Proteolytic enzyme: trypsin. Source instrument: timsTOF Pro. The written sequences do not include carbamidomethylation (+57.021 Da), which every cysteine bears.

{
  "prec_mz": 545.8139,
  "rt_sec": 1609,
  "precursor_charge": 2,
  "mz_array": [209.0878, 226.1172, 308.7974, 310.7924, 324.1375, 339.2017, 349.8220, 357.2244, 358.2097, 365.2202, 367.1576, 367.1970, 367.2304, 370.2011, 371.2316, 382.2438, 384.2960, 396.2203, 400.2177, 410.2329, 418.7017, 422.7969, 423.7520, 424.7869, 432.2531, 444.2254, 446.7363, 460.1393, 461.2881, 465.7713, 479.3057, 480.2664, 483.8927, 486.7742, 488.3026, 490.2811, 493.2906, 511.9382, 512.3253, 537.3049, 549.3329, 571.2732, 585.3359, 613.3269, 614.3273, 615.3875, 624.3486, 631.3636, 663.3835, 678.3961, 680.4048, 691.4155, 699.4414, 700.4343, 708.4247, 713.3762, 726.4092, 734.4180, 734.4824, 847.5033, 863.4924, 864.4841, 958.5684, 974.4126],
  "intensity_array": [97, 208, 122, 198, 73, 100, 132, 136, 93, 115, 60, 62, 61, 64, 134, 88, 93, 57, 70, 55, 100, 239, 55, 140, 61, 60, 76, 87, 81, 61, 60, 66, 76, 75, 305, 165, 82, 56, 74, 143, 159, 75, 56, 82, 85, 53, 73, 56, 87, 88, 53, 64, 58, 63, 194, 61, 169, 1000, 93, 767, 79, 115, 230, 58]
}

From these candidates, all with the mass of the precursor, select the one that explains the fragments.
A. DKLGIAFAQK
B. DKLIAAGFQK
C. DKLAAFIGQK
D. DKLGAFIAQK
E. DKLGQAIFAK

E
Counting the matched b and y ions gives 4 for A, 3 for B, 4 for C, 4 for D and 8 for E.

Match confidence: high, 99%
Peaks accounted for: 365.2202 y3, 549.3329 y5, 339.2017 y6^2+, 734.4180 y7, 847.5033 y8, 488.3026 y9^2+, 613.3269 b6, 726.4092 b7, 958.5684 y9-NH3, 226.1172 b2-H2O, 396.2203 b4-H2O, 585.3359 a6, 537.3049 precursor-NH3^2+